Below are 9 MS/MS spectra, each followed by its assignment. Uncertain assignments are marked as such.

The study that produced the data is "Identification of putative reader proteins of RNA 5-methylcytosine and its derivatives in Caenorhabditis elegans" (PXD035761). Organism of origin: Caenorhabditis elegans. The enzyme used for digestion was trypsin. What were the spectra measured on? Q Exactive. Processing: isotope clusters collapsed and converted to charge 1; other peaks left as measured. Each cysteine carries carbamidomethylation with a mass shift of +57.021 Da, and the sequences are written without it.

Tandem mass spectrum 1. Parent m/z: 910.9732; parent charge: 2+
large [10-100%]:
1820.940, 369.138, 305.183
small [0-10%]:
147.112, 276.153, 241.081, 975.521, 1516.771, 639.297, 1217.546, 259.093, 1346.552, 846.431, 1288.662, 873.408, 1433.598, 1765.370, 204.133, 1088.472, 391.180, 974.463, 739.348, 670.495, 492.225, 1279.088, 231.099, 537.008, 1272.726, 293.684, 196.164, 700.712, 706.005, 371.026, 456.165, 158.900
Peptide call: IRYQALTEPSELDTGK, probability 0.90
Monoisotopic mass: 1819.9316 Da
Error: +0.1 ppm
Protein: Heat shock protein 90 (hsp-90, Q18688)
Protein's organism: Caenorhabditis elegans
Observed mass: 1819.932 Da
Peaks accounted for: prec (1820.940) | y3 (305.183) | y1 (147.112) | b8 (975.521) | b13 (1516.771) | y8 (846.431) | b11 (1288.662) | y2 (204.133)

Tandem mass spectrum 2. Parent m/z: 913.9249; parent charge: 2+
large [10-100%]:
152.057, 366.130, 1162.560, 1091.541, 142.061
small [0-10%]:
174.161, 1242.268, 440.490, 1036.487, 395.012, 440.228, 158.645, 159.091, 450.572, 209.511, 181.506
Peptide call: SYDLWASEDALDNVTK, probability 0.60
Observed mass: 1825.835 Da
Peaks accounted for: b3 (366.130) | y11 (1162.560) | y10 (1091.541) | immonium W (159.091)

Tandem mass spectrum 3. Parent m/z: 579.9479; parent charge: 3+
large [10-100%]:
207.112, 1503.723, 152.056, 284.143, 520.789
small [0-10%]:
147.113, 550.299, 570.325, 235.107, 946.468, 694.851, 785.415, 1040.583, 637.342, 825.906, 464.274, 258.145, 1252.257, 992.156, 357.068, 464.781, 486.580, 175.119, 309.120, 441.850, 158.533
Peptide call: SFDDSTRDPIELAGSK, probability 0.90
Monoisotopic mass: 1736.8217 Da
Error: +0.1 ppm
Protein: Piwi domain-containing protein (vsra-1, A0ACB0XJX6)
Protein's organism: Caenorhabditis elegans
Observed mass: 1736.822 Da
Peaks accounted for: a2 (207.112) | y14 (1503.723) | y1 (147.113) | b2 (235.107) | y13(2+) (694.851) | y12(2+) (637.342) | y15(2+) (825.906)

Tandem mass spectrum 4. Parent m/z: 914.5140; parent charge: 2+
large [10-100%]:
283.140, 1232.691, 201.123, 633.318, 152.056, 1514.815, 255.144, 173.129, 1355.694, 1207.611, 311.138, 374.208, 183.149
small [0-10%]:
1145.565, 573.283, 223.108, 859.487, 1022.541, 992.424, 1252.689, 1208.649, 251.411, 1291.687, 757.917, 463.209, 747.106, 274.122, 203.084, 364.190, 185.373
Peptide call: SLIPGQPIYLIGIDSNK, probability 0.90
Monoisotopic mass: 1827.0142 Da
Error: -0.4 ppm
Protein: WD_REPEATS_REGION domain-containing protein (CELE_K05C4.5, Q9XUU8)
Protein's organism: Caenorhabditis elegans
Observed mass: 1827.013 Da
Peaks accounted for: int. PGQ (283.140) | y11 (1232.691) | b2 (201.123) | y6 (633.318) | y14 (1514.815) | a2 (173.129) | int. PIY (374.208) | y8 (859.487) | y9 (1022.541) | y14(2+) (757.917) | y4 (463.209)

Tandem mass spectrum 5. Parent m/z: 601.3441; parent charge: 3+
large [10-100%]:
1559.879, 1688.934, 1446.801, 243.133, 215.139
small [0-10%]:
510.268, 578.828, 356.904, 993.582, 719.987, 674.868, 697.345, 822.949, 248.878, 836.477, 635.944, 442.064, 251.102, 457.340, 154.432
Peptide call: IEIVTRPQLIEAYTR, probability 0.90
Monoisotopic mass: 1801.0098 Da
Error: +0.4 ppm
Protein: Transcription initiation factor TFIID subunit 1 (taf-1, G5EGM3)
Protein's organism: Caenorhabditis elegans
Observed mass: 1801.010 Da
Peaks accounted for: y13 (1559.879) | y14 (1688.934) | y12 (1446.801) | b2 (243.133) | a2 (215.139) | y4 (510.268)

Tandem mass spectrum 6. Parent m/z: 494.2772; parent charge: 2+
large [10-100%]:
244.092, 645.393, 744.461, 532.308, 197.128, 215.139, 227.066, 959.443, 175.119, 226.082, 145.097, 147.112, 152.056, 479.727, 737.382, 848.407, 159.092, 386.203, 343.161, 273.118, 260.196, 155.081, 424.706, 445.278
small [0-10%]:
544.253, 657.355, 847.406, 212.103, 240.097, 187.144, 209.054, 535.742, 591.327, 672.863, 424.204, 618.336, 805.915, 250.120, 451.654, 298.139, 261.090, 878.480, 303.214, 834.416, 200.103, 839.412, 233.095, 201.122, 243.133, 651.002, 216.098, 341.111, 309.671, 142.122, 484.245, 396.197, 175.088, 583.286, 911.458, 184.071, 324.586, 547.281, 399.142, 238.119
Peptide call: DQVLSGQLK, probability 0.99
Monoisotopic mass: 986.5397 Da
Error: +0.2 ppm
Protein: RNA polymerase-associated protein RTF1 homolog (rtfo-1, G5EBY0)
Protein's organism: Caenorhabditis elegans
Observed mass: 986.540 Da
Peaks accounted for: b2 (244.092) | y6 (645.393) | y7 (744.461) | y5 (532.308) | b2-NH3 (227.066) | b2-H2O (226.082) | y1 (147.112) | int. LSGQ (386.203) | b3 (343.161) | int. SGQ (273.118) | y2 (260.196) | y4 (445.278) | int. LS (201.122) | a2 (216.098)

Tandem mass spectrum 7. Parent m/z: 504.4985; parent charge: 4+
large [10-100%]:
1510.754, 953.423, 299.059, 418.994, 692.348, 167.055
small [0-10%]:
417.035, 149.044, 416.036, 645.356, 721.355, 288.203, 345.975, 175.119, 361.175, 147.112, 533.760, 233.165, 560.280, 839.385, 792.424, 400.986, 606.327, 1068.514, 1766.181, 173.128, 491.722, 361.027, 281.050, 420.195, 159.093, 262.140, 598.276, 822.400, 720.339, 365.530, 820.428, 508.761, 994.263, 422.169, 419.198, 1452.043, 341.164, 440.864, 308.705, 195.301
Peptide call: HREMDGLNLEVDTMVQK, probability 0.90
Monoisotopic mass: 2013.9612 Da
Error: +1.8 ppm
Protein: ATP-dependent RNA helicase (CELE_F55F8.2, P91340)
Protein's organism: Caenorhabditis elegans
Observed mass: 2013.965 Da
Peaks accounted for: b8 (953.423) | y6 (721.355) | y6(2+) (361.175) | y1 (147.112) | b9(2+) (533.760) | b7 (839.385) | y5 (606.327) | b7(2+) (420.195) | b10(2+) (598.276) | y7 (820.428)

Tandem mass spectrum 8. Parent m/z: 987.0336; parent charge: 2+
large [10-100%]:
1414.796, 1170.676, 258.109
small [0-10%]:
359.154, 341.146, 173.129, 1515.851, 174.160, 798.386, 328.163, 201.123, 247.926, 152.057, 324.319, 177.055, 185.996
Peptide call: SIQETPFPSQTIAEALIK, probability 0.60
Observed mass: 1972.053 Da
Peaks accounted for: y13 (1414.796) | y11 (1170.676) | int. QE (258.109) | int. QET (359.154) | int. QET-H2O (341.146) | a2 (173.129) | y14 (1515.851) | b2 (201.123)

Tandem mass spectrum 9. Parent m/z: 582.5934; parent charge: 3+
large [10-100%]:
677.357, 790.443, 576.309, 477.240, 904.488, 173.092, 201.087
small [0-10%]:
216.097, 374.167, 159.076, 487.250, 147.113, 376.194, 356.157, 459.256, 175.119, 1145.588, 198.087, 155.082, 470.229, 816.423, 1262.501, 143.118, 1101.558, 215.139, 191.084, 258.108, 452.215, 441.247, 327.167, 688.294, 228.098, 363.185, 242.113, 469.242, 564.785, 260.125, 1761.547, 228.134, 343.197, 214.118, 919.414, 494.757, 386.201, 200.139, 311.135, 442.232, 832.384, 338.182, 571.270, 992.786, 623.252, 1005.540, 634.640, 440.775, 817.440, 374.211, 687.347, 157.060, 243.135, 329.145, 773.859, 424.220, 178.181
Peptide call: AEGILENDQM[Oxidation]EHSEK, probability 0.90
Monoisotopic mass: 1744.7574 Da
Error: +0.6 ppm
Protein: Putative rRNA methyltransferase (CELE_H06I04.3, Q9N5N9)
Protein's organism: Caenorhabditis elegans
Observed mass: 1744.758 Da
Peaks accounted for: a2 (173.092) | b2 (201.087) | y1 (147.113) | y10 (1262.501) | b3 (258.108) | y11(2+) (688.294) | y3 (363.185) | y4-NH3(2+) (242.113)